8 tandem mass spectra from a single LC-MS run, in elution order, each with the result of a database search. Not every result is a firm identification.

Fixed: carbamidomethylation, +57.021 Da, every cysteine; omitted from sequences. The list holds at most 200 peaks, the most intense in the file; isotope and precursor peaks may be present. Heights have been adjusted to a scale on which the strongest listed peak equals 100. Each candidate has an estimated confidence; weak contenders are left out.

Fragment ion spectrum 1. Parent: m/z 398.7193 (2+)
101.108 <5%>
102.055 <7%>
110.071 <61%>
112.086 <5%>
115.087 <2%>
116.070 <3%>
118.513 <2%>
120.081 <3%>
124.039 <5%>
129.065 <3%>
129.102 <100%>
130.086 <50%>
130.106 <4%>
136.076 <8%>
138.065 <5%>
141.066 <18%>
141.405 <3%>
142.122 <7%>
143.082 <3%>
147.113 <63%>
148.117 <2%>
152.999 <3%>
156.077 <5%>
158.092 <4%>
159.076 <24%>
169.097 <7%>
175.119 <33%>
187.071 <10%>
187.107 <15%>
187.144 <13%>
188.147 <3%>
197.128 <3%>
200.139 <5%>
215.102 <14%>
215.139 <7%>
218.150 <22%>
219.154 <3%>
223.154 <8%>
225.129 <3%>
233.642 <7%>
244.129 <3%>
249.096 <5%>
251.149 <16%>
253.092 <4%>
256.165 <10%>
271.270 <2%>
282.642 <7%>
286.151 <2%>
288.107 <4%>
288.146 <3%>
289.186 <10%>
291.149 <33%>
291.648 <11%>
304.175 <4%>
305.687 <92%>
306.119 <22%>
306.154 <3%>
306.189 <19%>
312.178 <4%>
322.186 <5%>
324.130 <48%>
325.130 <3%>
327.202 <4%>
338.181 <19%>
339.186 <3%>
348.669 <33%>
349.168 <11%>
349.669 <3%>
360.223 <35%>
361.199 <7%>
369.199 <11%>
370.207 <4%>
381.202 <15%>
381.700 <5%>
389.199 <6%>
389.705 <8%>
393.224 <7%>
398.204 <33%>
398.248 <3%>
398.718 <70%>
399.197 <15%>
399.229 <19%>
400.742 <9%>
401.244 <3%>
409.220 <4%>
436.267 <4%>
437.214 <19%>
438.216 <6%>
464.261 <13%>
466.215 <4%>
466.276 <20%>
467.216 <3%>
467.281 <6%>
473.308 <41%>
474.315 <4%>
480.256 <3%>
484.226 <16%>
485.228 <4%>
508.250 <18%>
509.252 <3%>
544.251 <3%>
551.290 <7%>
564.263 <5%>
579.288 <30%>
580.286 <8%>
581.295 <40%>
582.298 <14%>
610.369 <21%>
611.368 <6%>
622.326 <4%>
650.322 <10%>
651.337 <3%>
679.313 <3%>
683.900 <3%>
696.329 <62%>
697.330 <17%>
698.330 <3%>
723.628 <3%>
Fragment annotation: nothing assigned
Putative peptide: unknown

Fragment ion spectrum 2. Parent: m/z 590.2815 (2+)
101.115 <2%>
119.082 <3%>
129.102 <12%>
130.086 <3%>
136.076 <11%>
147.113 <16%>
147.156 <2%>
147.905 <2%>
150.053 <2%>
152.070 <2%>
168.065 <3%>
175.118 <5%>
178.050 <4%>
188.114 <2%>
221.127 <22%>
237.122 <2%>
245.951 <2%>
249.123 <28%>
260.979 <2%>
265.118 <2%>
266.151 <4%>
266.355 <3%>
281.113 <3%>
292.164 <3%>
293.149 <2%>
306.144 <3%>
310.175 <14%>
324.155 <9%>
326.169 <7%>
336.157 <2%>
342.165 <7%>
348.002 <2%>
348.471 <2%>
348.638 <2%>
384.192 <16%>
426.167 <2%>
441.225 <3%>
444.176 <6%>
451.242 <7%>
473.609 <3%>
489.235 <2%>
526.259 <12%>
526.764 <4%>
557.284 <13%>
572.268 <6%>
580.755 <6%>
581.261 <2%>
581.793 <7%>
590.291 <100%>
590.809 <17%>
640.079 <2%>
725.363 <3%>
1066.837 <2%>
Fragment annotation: nothing assigned
Putative peptide: not identified

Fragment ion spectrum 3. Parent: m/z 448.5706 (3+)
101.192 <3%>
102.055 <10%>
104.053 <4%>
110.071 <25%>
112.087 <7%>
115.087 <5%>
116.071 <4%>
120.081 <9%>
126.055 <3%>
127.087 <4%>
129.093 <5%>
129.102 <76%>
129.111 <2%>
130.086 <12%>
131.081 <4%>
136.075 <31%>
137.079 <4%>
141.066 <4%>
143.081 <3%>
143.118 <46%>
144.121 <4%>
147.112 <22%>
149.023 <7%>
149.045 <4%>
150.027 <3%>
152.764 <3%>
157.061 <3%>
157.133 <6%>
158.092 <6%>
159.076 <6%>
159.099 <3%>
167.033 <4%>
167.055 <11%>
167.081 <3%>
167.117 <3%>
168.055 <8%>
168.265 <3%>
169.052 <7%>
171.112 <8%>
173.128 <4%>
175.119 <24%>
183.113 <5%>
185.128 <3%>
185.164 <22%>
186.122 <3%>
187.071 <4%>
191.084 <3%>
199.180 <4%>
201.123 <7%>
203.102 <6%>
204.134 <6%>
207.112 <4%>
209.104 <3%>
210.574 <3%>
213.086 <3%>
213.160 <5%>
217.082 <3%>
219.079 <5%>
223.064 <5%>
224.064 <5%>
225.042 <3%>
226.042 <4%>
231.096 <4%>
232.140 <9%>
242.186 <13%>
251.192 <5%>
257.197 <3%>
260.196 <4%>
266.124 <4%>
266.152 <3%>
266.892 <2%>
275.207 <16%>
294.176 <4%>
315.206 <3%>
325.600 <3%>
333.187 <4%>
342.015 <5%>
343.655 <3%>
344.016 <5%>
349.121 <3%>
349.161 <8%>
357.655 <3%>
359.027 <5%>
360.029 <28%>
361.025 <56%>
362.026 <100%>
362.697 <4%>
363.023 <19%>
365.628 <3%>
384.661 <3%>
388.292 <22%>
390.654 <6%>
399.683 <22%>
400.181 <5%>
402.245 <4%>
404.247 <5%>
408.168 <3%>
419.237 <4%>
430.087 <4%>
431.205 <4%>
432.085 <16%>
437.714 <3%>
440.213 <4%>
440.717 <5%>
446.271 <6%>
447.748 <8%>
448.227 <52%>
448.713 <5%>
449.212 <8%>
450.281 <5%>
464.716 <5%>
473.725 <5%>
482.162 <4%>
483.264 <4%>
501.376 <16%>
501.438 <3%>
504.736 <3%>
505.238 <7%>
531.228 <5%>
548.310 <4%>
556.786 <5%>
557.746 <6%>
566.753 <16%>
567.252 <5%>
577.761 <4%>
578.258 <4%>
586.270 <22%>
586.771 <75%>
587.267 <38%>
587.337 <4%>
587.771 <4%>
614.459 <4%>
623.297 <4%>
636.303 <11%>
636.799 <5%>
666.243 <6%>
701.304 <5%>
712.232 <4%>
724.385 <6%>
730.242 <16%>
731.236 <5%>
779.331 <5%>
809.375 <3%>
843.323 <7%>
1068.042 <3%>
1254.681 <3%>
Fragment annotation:
147.11 → y1
275.21 → y2
388.29 → y3
501.38 → y4
251.19 → y4 2+
614.46 → y5
548.31 → y9 2+
730.24 → b6
365.63 → b6 2+
843.32 → b7
129.10 → y1-H2O
130.09 → y1-NH3
257.20 → y2-H2O
666.24 → b6-CH4SO
712.23 → b6-H2O
779.33 → b7-CH4SO
104.05 → M immonium
110.07 → H immonium
Putative peptide: M[+15.9949]THDDNLLLKK
How sure: 85%
Molecular formula: C57H98N16O19S | Calculated mass: 1342.6915 Da

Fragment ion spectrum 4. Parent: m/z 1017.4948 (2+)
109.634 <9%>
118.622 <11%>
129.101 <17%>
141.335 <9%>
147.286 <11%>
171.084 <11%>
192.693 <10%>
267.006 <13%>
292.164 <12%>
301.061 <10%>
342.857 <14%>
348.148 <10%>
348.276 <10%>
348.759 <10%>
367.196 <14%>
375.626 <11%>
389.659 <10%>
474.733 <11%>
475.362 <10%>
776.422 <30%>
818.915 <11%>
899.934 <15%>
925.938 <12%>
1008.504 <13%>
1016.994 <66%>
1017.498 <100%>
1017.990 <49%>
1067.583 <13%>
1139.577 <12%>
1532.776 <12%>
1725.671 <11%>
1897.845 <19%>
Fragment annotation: nothing assigned
Putative peptide: not identified

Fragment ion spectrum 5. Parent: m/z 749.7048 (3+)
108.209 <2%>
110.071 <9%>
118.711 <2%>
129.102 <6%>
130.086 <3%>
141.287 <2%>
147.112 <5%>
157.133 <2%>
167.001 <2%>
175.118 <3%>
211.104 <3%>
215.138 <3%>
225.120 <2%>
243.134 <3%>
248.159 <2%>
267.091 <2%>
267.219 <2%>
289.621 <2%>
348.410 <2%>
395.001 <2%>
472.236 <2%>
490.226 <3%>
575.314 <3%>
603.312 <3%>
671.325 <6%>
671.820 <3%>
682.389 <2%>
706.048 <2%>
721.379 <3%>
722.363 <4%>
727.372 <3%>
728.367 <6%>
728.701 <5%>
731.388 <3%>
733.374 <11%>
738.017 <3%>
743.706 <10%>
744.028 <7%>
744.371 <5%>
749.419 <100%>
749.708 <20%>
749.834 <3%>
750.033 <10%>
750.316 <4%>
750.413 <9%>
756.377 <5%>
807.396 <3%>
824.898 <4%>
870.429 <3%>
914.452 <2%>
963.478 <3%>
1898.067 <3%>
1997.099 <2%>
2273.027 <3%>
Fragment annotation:
147.11 → y1
248.16 → y2
733.37 → y7
870.43 → y8
671.33 → y13 2+
756.38 → y15 2+
824.90 → y16 2+
243.13 → b2
807.40 → b7
963.48 → b9
129.10 → y1-H2O
130.09 → y1-NH3
225.12 → b2-H2O
215.14 → a2
728.37 → prec-CH4SO 3+
743.71 → prec-H2O 3+
744.03 → prec-NH3 3+
749.71 → prec 3+
110.07 → H immonium
728.70 → prec-CH4SO 3+ M+1
Putative peptide: ELLNEHAVGPAM[+15.9949]VHPSETATK
How sure: 99%
Molecular formula: C96H155N27O33S | Calculated mass: 2246.1001 Da

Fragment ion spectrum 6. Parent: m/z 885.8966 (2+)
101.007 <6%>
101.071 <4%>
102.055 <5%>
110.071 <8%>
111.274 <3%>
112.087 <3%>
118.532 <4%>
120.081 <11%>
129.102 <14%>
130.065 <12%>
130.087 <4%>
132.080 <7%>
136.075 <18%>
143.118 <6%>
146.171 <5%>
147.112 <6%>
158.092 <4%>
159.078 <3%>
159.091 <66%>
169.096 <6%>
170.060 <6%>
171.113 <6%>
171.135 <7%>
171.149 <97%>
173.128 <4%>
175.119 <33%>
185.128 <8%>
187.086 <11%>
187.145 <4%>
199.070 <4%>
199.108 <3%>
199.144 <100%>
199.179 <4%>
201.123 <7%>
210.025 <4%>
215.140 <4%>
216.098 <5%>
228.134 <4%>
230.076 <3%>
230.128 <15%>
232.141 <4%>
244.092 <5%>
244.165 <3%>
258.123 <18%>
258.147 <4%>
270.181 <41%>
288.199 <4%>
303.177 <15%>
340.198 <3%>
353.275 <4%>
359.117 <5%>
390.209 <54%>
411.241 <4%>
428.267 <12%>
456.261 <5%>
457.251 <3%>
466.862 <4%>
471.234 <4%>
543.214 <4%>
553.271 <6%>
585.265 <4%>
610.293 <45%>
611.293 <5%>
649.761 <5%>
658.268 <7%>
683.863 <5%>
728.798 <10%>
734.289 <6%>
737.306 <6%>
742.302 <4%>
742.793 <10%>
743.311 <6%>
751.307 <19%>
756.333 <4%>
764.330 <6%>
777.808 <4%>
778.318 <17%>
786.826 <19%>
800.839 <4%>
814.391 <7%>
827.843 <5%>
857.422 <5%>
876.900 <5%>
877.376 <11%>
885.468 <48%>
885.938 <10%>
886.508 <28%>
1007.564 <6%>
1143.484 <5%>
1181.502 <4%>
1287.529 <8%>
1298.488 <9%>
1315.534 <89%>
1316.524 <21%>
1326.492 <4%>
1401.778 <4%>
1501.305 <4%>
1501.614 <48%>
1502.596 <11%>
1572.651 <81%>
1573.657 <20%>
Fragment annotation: nothing assigned
Putative peptide: unassigned

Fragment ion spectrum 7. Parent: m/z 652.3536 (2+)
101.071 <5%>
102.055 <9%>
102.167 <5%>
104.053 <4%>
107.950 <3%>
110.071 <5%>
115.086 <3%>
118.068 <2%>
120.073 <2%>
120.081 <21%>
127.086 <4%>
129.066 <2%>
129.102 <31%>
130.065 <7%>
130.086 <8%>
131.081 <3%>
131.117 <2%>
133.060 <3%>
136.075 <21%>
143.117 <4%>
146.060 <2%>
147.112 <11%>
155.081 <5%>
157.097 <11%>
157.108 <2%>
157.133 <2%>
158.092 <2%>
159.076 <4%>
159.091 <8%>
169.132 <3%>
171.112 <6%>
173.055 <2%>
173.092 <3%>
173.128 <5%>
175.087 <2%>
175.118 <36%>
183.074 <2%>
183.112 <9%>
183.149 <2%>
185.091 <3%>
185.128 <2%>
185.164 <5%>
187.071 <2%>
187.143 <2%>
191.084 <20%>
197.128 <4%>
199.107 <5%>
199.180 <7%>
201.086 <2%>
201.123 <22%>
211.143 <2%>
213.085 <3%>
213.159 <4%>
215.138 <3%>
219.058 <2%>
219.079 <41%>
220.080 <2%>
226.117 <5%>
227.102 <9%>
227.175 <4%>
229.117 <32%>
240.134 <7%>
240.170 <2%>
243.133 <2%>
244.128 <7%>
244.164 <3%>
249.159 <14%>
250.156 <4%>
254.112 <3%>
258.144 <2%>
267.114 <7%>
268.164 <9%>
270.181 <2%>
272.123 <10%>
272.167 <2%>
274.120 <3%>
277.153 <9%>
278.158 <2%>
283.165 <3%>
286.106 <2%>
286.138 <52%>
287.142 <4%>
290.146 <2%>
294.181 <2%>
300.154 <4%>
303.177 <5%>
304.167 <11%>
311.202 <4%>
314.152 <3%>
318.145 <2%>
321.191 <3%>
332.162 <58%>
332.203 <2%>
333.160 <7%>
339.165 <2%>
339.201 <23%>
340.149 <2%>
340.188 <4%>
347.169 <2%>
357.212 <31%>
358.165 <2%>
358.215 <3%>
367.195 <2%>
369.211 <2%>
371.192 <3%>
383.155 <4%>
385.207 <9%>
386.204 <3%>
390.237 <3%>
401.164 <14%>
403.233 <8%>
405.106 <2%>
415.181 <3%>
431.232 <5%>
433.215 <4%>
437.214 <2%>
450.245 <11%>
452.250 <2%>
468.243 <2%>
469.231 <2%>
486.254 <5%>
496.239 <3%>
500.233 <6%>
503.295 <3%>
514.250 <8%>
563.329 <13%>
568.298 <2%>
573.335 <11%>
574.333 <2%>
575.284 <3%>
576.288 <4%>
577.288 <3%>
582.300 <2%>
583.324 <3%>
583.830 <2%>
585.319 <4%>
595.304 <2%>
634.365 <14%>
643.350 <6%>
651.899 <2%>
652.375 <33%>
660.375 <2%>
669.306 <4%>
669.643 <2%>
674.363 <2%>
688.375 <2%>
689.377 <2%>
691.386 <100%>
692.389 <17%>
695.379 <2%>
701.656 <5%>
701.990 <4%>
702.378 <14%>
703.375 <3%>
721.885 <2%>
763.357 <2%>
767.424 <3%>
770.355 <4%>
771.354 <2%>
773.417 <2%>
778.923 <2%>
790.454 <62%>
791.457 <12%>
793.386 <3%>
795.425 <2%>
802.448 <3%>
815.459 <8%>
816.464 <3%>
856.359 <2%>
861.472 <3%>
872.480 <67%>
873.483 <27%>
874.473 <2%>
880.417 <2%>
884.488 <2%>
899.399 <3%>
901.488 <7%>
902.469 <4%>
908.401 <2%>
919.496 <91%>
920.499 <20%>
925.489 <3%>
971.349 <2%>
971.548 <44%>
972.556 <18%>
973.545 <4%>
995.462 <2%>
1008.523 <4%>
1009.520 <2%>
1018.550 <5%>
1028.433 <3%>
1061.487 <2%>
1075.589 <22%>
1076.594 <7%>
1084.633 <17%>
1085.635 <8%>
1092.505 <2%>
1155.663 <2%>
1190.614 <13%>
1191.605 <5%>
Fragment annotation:
175.12 → y1
290.15 → y2
403.23 → y3
573.34 → y5
702.38 → y6
815.46 → y7
872.48 → y8
971.55 → y9
1084.63 → y10
1155.66 → y11
219.08 → b2
332.16 → b3
431.23 → b4
157.11 → y1-H2O
158.09 → y1-NH3
386.20 → y3-NH3
155.08 → b2-CH4SO
268.16 → b3-CH4SO
314.15 → b3-H2O
583.32 → b6-H2O
191.08 → a2
304.17 → a3
270.18 → internal LVG
300.15 → internal GLE
371.19 → internal GLEA
102.06 → E immonium
104.05 → M immonium
220.08 → b2 M+1
703.38 → y6 M+1
816.46 → y7 M+1
873.48 → y8 M+1
972.56 → y9 M+1
1085.64 → y10 M+1
Putative peptide: M[+15.9949]ALVGLEAVIDR with an M+1 precursor
How sure: 85%
Molecular formula: C56H99N15O18S | Calculated mass: 1301.7013 Da

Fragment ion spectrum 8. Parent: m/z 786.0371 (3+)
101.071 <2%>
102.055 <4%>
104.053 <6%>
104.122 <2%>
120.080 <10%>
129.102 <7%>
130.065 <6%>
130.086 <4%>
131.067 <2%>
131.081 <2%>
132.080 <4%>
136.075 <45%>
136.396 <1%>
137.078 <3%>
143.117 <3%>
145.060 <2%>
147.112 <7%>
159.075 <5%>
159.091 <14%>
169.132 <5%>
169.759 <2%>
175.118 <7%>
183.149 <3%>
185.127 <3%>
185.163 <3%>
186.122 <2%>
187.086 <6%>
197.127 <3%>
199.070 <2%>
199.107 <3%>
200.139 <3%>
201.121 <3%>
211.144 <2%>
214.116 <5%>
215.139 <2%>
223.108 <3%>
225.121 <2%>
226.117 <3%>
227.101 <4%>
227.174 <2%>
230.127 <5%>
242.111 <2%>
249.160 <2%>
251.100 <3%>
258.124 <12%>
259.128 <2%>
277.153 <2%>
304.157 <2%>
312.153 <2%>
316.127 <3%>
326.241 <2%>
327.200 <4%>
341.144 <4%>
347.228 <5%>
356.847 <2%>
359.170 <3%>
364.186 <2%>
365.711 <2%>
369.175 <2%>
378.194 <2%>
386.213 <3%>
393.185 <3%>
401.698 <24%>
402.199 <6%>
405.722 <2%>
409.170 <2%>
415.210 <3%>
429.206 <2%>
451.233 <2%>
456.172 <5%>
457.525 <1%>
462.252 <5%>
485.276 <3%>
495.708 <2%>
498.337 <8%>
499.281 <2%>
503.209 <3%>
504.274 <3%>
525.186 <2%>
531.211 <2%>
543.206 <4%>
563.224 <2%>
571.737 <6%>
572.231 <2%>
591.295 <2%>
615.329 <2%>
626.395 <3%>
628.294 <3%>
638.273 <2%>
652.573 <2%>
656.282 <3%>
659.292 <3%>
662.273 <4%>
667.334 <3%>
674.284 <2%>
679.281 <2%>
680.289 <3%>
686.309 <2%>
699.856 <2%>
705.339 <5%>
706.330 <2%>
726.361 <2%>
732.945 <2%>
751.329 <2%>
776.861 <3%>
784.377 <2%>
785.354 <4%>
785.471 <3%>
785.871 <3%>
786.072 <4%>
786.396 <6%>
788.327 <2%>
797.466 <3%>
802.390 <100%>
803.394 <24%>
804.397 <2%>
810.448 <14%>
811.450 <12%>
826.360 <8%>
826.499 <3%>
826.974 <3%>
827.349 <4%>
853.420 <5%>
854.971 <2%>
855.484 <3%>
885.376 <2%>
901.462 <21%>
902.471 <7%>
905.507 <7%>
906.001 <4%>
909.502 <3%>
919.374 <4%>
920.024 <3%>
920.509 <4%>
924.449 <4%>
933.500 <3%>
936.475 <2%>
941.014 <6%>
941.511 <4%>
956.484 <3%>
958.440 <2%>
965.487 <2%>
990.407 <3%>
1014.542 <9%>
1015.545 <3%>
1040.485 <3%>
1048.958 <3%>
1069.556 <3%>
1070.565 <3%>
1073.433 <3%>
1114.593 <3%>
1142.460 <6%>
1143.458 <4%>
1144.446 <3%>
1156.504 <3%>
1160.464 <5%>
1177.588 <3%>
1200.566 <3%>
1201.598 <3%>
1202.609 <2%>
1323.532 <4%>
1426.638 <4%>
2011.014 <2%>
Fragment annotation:
147.11 → y1
347.23 → y3
462.25 → y4
591.30 → y5
705.34 → y6
802.39 → y7
401.70 → y7 2+
901.46 → y8
451.23 → y8 2+
1014.54 → y9
784.38 → y14 2+
258.12 → b2
359.17 → b3
659.29 → b5
788.33 → b6
919.37 → b7
990.41 → b8
129.10 → y1-H2O
130.09 → y1-NH3
393.19 → y7-NH3 2+
1040.49 → y18-H2O 2+
1323.53 → b11-H2O
230.13 → a2
169.13 → internal VP-CO
197.13 → internal VP
201.12 → internal SL
223.11 → internal SY-CO
249.16 → internal YL-CO
251.10 → internal SY
277.15 → internal YL
316.13 → internal WE
341.14 → internal PNE
364.19 → internal SYL
456.17 → internal PNED
543.21 → internal PNEDS
656.28 → internal PNEDSL
102.06 → E immonium
104.05 → M immonium
136.08 → Y immonium
159.09 → W immonium
137.08 → Y immonium M+1
259.13 → b2 M+1
402.20 → y7 2+ M+1
803.39 → y7 M+1
804.40 → y7 M+2
902.47 → y8 M+1
1015.55 → y9 M+1
Putative peptide: AWTNWEMATSYLVPNEDSLK with an M+1 precursor
How sure: 90%
Molecular formula: C106H155N25O34S | Calculated mass: 2354.0889 Da

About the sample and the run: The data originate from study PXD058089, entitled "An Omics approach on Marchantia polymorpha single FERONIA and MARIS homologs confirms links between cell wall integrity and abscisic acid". The sample comes from Marchantia polymorpha. Sample details: run type: fraction series; material: thallus with rhizoids; pooled conditions: Tak-1, Tak-2, Mpfer-1, Mpmri-1; extract: strong cation exchange fractionation; fraction: SCX fraction 8. Digestion of the proteins employed trypsin. MS instrument: Q Exactive Plus | fragmentation: HCD.